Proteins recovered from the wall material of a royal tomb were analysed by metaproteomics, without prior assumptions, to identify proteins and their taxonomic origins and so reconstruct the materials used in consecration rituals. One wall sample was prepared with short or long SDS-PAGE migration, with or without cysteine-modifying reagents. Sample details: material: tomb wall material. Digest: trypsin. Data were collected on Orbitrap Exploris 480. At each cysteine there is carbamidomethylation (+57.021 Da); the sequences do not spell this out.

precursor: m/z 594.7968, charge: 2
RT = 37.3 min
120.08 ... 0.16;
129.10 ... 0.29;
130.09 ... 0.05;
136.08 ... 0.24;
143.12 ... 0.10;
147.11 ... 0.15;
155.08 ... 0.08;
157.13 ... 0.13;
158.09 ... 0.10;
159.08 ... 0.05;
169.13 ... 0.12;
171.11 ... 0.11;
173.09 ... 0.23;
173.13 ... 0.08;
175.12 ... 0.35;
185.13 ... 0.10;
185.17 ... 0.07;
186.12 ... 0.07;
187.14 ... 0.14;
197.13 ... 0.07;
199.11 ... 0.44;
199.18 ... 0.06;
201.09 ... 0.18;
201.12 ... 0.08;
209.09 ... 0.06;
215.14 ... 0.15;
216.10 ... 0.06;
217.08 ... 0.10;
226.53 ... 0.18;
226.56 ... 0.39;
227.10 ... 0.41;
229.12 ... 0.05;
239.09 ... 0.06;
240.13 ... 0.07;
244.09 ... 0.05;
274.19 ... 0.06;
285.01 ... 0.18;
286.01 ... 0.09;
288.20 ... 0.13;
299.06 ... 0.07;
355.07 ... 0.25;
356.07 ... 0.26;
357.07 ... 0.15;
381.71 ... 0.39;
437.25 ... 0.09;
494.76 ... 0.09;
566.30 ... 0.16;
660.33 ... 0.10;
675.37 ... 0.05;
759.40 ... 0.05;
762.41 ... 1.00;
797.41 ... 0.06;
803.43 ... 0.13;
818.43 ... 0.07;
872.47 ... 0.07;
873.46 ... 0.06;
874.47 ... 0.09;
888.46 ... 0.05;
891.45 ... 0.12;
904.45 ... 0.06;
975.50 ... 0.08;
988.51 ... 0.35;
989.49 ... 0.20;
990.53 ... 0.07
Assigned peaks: 175.12 (y1), 274.19 (y2), 437.25 (y3), 566.30 (y4), 762.41 (y6), 381.71 (y6 2+), 891.45 (y7), 988.51 (y8), 494.76 (y8 2+), 201.09 (b2), 158.09 (y1-NH3), 173.09 (a2), 136.08 (imm. Y)
Call: AEPEPVEYVR
Estimated probability: 0.99
Precursor error: -2.7 ppm; Intensity explained: 35%; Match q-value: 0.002; Observed mass: 1187.579 Da